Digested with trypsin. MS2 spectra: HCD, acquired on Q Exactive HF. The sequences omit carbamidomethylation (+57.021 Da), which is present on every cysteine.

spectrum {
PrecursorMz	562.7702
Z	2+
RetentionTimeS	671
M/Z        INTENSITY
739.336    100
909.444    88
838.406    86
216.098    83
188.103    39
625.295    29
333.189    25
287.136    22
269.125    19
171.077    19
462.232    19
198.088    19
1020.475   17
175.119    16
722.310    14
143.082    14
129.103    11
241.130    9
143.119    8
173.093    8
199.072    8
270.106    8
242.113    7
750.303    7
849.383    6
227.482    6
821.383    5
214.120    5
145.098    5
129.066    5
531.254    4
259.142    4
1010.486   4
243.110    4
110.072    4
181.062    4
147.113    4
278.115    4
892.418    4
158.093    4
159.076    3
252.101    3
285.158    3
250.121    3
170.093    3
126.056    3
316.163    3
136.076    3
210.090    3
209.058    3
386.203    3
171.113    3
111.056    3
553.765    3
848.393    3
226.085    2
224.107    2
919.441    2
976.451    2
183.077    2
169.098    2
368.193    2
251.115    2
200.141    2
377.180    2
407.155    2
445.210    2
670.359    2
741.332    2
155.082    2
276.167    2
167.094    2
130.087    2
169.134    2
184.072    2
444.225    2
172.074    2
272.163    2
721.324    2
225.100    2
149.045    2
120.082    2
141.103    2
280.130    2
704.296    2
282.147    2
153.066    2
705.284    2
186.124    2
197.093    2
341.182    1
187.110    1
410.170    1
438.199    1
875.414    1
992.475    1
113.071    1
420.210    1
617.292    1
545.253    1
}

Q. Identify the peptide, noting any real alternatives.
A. NTAVNYEGTR (99%)

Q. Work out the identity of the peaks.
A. {"y1": 175.119, "y2": 276.167, "y3": 333.189, "y4": 462.232, "y5": 625.295, "y6": 739.336, "y7": 838.406, "y8": 909.444, "y9": 1010.486, "b2": 216.098, "b3": 287.136, "b4": 386.203, "b8": 849.383, "y1-NH3": 158.093, "y3-NH3": 316.163, "y4-H2O": 444.225, "y4-NH3": 445.210, "y6-H2O": 721.324, "y6-NH3": 722.310, "y7-NH3": 821.383, "y8-NH3": 892.418, "y9-H2O": 992.475, "b2-H2O": 198.088, "b2-NH3": 199.072, "b3-H2O": 269.125, "b3-NH3": 270.106, "b4-H2O": 368.193, "a2": 188.103, "a3": 259.142, "parent-H2O^2": 553.765, "internal AV-CO": 143.119, "internal TA-CO": 145.098, "internal TA-H2O": 155.082, "internal GT": 159.076, "internal AV": 171.113, "internal TA": 173.093, "internal VN-CO": 186.124, "internal VN": 214.120, "internal NY-CO": 250.121, "internal TAV": 272.163, "internal NY": 278.115, "internal AVN": 285.158, "internal VNY": 377.180, "internal NYE": 407.155, "immonium Y": 136.076}